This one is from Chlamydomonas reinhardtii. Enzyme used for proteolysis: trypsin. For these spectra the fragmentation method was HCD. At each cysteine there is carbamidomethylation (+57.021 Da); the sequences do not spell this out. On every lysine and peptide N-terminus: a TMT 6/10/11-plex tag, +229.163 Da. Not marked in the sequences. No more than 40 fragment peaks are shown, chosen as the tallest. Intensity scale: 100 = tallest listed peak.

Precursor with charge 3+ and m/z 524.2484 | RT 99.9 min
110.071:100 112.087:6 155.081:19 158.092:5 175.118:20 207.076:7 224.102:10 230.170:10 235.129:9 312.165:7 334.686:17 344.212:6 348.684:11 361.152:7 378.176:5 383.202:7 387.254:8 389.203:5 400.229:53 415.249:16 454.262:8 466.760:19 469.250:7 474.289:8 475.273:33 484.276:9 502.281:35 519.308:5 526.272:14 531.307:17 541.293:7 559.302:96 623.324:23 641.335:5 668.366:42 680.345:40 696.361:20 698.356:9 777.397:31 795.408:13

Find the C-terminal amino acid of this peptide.
Arginine, symbol R.

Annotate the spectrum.
y1 +R (175.118); y4 +PGA (400.229); y7++ +PGS(+79.97) (361.152); b2 +GG (344.212); b3 +A (415.249); b4 +S (502.281); b5 +G (559.302); b6 +H (696.361); b6++ (348.684); y1-NH3 (158.092); y4-NH3 (383.202); y5-H3PO4 (469.250); y5-H3PO4++ (235.129); y6-H3PO4 (526.272); y7-H3PO4 (623.324); y7-H3PO4++ (312.165); y8-H3PO4 (680.345); y9-H3PO4 (777.397); y9-H3PO4++ (389.203); b5-H2O (541.293); a3 (387.254); a4 (474.289); a5 (531.307); a6 (668.366); int PG (155.081); imm(H) (110.071); imm(R-NH3) (112.087); intact tag (230.170)

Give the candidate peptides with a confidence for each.
GGASGHPGPGS(+79.97)PGAR
ID confidence: very strong, 99%
Other candidates: none in contention